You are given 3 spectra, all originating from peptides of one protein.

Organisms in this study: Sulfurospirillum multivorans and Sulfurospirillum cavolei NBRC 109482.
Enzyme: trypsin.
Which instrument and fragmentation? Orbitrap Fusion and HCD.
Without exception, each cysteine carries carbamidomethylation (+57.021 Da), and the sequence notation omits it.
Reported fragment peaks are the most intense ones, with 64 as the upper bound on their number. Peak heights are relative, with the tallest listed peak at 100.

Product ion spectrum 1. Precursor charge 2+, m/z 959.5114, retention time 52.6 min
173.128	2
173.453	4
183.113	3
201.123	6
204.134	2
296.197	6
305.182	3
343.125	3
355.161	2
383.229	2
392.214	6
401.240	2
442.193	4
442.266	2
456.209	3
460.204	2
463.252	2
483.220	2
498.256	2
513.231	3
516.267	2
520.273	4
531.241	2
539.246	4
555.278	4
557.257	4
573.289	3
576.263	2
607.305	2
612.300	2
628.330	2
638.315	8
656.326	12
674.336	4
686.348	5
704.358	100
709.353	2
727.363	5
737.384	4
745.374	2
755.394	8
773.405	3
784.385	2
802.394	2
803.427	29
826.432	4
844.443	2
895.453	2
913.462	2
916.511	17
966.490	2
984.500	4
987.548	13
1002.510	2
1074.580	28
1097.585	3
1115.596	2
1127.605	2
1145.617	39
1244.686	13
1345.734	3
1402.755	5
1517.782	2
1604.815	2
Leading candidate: VTLSDGTVASAIVPSGASTGK (0.99)
Assigned peaks:
173.128	2 a2
173.453	4 unknown
183.113	3 b2-18
201.123	6 b2
204.134	2 y2
296.197	6 b3-18
305.182	3 y3
343.125	3 unknown
355.161	2 unknown
383.229	2 b4-18
392.214	6 y4
401.240	2 b4
442.193	4 unknown
442.266	2 unknown
456.209	3 unknown
460.204	2 unknown
463.252	2 y5
483.220	2 unknown
498.256	2 b5-18
513.231	3 unknown
516.267	2 b5
520.273	4 y6
531.241	2 unknown
539.246	4 unknown
555.278	4 b6-18
557.257	4 unknown
573.289	3 b6
576.263	2 unknown
607.305	2 y7
612.300	2 unknown
628.330	2 unknown
638.315	8 unknown
656.326	12 b7-18
674.336	4 b7
686.348	5 y8-18
704.358	100 y8
709.353	2 unknown
727.363	5 unknown
737.384	4 unknown
745.374	2 unknown
755.394	8 b8-18
773.405	3 b8
784.385	2 unknown
802.394	2 unknown
803.427	29 y9
826.432	4 b9-18
844.443	2 b9
895.453	2 unknown
913.462	2 b10-18
916.511	17 y10
966.490	2 unknown
984.500	4 b11-18
987.548	13 y11
1002.510	2 b11
1074.580	28 y12
1097.585	3 b12-18
1115.596	2 b12
1127.605	2 y13-18
1145.617	39 y13
1244.686	13 y14
1345.734	3 y15
1402.755	5 y16
1517.782	2 y17
1604.815	2 y18

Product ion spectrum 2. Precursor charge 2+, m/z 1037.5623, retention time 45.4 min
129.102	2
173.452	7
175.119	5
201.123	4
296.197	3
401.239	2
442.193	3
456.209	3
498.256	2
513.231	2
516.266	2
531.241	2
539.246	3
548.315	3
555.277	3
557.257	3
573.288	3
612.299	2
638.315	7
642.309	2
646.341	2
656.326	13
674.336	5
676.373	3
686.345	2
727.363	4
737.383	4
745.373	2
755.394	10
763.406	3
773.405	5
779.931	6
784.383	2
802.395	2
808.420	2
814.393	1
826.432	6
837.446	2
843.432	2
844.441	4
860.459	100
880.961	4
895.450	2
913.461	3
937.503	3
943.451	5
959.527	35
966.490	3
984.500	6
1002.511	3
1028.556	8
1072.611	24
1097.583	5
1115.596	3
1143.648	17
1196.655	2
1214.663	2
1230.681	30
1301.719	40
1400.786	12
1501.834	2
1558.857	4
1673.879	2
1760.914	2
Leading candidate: VTLSDGTVASAIVPSGASTGKR (0.99)
Assigned peaks:
129.102	2 unknown
173.452	7 unknown
175.119	5 y1
201.123	4 b2
296.197	3 b3-18
401.239	2 b4
442.193	3 unknown
456.209	3 unknown
498.256	2 b5-18
513.231	2 unknown
516.266	2 b5
531.241	2 unknown
539.246	3 unknown
548.315	3 y5
555.277	3 b6-18
557.257	3 unknown
573.288	3 b6
612.299	2 unknown
638.315	7 unknown
642.309	2 unknown
646.341	2 a7
656.326	13 b7-18
674.336	5 b7
676.373	3 y7
686.345	2 unknown
727.363	4 unknown
737.383	4 unknown
745.373	2 unknown
755.394	10 b8-18
763.406	3 y8
773.405	5 b8
779.931	6 y17^2+
784.383	2 unknown
802.395	2 unknown
808.420	2 unknown
814.393	1 unknown
826.432	6 b9-18
837.446	2 y18^2+
843.432	2 y9-17
844.441	4 b9
860.459	100 y9
880.961	4 y19^2+
895.450	2 unknown
913.461	3 b10-18
937.503	3 y20^2+
943.451	5 unknown
959.527	35 y10
966.490	3 unknown
984.500	6 b11-18
1002.511	3 b11
1028.556	8 precursor-18^2+
1072.611	24 y11
1097.583	5 b12-18
1115.596	3 b12
1143.648	17 y12
1196.655	2 b13-18
1214.663	2 b13
1230.681	30 y13
1301.719	40 y14
1400.786	12 y15
1501.834	2 y16
1558.857	4 y17
1673.879	2 y18
1760.914	2 y19

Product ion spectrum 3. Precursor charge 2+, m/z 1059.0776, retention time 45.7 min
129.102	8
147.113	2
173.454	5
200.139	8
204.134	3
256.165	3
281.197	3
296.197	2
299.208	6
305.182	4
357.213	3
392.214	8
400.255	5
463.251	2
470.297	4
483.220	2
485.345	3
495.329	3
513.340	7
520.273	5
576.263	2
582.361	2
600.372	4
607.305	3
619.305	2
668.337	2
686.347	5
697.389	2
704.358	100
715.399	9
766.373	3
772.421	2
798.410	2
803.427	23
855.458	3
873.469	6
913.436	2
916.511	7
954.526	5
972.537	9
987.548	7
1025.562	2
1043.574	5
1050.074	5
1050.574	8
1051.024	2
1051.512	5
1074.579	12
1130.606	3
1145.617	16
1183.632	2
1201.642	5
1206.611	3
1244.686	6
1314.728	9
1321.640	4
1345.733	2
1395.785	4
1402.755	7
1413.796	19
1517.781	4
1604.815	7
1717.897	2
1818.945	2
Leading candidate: AKVTLSDGTVASAIVPSGASTGK (0.99)
Assigned peaks:
129.102	8 y1-18
147.113	2 y1
173.454	5 unknown
200.139	8 b2
204.134	3 y2
256.165	3 unknown
281.197	3 b3-18
296.197	2 unknown
299.208	6 b3
305.182	4 y3
357.213	3 unknown
392.214	8 y4
400.255	5 b4
463.251	2 y5
470.297	4 unknown
483.220	2 unknown
485.345	3 a5
495.329	3 b5-18
513.340	7 b5
520.273	5 y6
576.263	2 unknown
582.361	2 b6-18
600.372	4 b6
607.305	3 y7
619.305	2 unknown
668.337	2 unknown
686.347	5 y8-18
697.389	2 b7-18
704.358	100 y8
715.399	9 b7
766.373	3 unknown
772.421	2 b8
798.410	2 unknown
803.427	23 y9
855.458	3 b9-18
873.469	6 b9
913.436	2 unknown
916.511	7 y10
954.526	5 b10-18
972.537	9 b10
987.548	7 y11
1025.562	2 b11-18
1043.574	5 b11
1050.074	5 precursor-18^2+
1050.574	8 precursor-18^2+ isotope
1051.024	2 unknown
1051.512	5 unknown
1074.579	12 y12
1130.606	3 b12
1145.617	16 y13
1183.632	2 b13-18
1201.642	5 b13
1206.611	3 unknown
1244.686	6 y14
1314.728	9 b14
1321.640	4 unknown
1345.733	2 y15
1395.785	4 b15-18
1402.755	7 y16
1413.796	19 b15
1517.781	4 y17
1604.815	7 y18
1717.897	2 y19
1818.945	2 y20
Likely co-fragmented peptide: KDQQANIDANAALFNSAEAK [z=2] - y6 619.305, y7 766.373, b7 798.410, b8 913.436, y12 1206.611, y13 1321.640

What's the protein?
Enolase (eno, A0AA86ARF9, Sulfurospirillum multivorans).

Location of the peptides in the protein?
AKVTLSDGTVASAIVPSGASTGK (23-45), VTLSDGTVASAIVPSGASTGK (25-45), VTLSDGTVASAIVPSGASTGKR (25-46).

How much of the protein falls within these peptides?
They cover 6% of the protein, 24 of its 423 residues.